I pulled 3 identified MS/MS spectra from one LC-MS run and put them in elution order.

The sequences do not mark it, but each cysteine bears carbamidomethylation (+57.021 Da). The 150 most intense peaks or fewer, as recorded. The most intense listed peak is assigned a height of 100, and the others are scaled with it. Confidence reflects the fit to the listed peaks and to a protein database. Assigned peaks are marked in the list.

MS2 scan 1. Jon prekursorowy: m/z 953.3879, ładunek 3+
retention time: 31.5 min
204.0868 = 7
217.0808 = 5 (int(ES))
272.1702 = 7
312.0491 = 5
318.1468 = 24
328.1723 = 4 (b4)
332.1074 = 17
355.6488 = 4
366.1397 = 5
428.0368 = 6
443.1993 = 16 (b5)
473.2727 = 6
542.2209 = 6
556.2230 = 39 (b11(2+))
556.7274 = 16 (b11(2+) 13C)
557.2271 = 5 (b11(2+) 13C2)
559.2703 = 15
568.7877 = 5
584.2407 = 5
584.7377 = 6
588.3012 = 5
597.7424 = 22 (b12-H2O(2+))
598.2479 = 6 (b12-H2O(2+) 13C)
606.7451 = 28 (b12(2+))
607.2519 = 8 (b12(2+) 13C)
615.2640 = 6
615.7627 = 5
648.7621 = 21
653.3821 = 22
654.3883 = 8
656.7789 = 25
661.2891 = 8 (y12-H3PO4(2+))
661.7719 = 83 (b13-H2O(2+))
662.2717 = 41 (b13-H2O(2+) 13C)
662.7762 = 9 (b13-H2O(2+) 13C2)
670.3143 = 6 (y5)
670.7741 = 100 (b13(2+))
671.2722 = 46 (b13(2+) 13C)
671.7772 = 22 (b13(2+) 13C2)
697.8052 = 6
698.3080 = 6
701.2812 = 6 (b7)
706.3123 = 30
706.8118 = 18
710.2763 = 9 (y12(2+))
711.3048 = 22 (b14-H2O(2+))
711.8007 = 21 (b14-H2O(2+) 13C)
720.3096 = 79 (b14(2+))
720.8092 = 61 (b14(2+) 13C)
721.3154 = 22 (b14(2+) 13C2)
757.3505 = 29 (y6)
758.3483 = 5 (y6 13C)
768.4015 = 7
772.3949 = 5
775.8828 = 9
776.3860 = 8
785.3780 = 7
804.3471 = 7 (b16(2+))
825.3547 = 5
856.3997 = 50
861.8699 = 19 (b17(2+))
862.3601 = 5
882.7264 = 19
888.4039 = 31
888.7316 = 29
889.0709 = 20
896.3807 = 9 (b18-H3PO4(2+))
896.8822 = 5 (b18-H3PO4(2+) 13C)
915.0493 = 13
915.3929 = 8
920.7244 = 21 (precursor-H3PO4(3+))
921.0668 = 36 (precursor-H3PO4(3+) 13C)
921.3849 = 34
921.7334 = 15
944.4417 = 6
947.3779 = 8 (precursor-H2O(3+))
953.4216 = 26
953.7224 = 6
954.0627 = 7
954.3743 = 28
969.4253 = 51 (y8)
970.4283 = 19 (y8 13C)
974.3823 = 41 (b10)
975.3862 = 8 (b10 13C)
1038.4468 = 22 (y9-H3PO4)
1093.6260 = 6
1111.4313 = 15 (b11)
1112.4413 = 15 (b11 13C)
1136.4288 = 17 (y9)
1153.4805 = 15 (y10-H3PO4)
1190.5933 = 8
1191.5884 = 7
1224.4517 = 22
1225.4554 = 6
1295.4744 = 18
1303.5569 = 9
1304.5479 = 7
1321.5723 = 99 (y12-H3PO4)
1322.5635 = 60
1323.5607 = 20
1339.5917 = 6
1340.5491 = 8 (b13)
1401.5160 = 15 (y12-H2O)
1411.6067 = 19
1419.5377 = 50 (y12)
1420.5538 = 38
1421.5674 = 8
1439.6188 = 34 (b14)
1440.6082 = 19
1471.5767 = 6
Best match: RGGGDEESGEHTQVPADS(ph)PDSHEEQK
Certainty: almost certain, 99%
Not ruled out: none

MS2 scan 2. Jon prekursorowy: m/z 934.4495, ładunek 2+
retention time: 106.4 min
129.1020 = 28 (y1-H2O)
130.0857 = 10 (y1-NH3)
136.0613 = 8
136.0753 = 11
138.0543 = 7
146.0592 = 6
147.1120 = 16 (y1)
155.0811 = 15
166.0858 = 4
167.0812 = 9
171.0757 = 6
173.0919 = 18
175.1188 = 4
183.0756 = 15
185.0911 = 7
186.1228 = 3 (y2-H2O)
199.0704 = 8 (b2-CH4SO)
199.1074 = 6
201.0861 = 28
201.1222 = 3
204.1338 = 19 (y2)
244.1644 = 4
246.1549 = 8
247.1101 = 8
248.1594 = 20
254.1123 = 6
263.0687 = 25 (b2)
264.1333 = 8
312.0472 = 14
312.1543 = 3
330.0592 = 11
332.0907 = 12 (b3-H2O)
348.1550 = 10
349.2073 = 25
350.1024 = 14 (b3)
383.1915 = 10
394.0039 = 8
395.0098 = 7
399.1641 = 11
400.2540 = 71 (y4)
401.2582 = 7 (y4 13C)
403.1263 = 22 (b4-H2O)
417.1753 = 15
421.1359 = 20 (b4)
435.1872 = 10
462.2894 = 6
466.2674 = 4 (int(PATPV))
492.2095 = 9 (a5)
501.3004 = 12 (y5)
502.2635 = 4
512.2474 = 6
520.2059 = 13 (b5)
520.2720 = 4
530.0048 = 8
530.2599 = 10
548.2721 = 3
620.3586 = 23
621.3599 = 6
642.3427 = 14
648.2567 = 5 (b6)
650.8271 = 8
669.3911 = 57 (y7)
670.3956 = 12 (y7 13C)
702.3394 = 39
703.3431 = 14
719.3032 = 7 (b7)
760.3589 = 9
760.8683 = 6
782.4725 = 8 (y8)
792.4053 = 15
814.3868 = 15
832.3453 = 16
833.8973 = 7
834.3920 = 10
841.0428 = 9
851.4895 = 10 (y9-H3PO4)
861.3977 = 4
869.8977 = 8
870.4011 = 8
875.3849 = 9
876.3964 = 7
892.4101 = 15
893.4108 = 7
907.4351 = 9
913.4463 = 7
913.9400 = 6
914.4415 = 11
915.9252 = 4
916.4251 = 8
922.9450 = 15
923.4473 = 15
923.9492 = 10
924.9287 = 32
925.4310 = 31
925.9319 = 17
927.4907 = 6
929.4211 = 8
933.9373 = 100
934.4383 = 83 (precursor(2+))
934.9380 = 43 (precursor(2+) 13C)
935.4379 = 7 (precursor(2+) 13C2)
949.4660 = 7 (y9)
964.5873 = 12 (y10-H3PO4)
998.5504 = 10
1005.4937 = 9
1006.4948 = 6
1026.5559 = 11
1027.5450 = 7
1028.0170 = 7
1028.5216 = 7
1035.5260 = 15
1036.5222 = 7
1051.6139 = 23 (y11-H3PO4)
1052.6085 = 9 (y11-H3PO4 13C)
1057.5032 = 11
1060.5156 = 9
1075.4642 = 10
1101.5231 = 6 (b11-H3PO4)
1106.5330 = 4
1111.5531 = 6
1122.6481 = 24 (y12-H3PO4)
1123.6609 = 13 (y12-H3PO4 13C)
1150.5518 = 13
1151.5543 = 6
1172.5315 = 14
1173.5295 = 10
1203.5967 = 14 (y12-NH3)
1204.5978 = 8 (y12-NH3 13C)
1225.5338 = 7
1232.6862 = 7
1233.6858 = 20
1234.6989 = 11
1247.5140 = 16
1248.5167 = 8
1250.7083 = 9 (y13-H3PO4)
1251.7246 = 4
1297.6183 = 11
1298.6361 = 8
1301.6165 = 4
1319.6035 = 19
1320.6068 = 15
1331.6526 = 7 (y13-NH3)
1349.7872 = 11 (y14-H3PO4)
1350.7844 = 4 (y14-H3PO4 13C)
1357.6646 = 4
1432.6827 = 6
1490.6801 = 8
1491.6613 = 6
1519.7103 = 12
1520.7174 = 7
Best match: M(ox)DSAVQASLS(ph)LPATPVGK
Certainty: almost certain, 98%
Not ruled out: none

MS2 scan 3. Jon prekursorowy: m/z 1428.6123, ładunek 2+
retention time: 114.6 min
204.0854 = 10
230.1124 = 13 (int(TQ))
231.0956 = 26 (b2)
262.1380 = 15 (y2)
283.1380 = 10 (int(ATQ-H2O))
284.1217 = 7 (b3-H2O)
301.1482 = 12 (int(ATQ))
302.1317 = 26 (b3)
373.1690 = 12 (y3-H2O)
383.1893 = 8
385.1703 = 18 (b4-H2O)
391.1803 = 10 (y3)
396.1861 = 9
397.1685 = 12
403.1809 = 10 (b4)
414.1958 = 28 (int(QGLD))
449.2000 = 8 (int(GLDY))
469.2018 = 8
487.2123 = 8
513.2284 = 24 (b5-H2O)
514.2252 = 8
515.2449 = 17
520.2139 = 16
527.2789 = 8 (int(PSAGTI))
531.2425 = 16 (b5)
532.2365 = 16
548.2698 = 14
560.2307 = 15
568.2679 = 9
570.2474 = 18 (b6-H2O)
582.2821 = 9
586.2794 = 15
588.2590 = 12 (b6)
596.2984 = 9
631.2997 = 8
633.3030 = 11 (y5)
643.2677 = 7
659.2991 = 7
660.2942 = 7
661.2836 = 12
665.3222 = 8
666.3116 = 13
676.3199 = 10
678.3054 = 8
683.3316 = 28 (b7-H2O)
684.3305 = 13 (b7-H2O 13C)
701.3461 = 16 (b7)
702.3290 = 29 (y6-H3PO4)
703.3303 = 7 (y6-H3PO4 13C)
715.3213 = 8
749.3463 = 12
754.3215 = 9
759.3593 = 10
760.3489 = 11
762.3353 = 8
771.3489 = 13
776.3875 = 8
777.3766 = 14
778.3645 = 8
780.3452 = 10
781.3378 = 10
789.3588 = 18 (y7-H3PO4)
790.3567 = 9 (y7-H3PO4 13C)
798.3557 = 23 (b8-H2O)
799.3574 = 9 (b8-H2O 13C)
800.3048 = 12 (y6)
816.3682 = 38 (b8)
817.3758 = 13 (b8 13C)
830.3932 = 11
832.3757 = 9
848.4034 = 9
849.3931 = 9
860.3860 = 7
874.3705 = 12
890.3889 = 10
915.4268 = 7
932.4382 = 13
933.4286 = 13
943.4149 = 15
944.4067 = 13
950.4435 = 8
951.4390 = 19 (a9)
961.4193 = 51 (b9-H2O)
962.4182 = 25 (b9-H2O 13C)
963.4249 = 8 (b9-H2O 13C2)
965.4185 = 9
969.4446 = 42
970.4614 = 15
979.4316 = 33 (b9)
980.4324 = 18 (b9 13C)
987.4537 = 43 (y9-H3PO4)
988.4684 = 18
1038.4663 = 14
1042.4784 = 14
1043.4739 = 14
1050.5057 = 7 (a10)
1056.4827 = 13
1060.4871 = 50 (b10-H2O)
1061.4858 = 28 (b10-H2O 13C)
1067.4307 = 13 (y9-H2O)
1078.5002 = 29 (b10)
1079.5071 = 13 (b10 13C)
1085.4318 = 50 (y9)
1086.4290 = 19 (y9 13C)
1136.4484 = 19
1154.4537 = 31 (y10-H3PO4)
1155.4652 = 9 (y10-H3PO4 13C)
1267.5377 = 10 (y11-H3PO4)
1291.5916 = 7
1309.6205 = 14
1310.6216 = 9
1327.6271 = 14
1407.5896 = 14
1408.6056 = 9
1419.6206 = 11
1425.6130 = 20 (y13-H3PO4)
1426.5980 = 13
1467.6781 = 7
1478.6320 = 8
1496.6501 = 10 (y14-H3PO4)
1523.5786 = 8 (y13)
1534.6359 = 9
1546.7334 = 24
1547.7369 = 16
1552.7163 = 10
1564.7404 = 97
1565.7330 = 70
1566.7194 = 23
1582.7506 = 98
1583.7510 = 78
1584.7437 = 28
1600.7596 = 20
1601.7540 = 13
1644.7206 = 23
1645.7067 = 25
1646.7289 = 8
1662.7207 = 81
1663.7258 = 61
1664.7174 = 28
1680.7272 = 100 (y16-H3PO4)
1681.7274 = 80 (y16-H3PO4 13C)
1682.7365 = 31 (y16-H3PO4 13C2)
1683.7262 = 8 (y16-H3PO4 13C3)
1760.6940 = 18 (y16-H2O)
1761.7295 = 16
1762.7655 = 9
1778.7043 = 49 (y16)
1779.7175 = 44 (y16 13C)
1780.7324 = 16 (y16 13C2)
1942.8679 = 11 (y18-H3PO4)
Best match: TEATQGLDYVPSAGTIS(ph)PTSS(ph)LEEDK
Certainty: highly likely, 95%
Not ruled out: none

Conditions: Species listed for the study: Macaca mulatta and Rattus norvegicus. The study develops an antibody-free, single-shot LC-MS/MS method to profile phosphorylation across the whole heat-stable tau protein, first in young versus aged rat frontal cortex and then in rhesus macaque prefrontal cortex. Macaques of different ages, young (<18 years) and aged (>18 years), including an aged animal with known low tau phosphorylation, were analysed. Each sample was run as total lysate and after TiO2 phosphopeptide enrichment, using either DTT or TCEP reduction. Sample conditions: material: dorsolateral prefrontal cortex; time: 7 years of age; age group: young; extract: heat-stable fraction, TiO2 phosphopeptide enrichment. Protein digestion was performed with trypsin. Acquisition instrument: Q Exactive.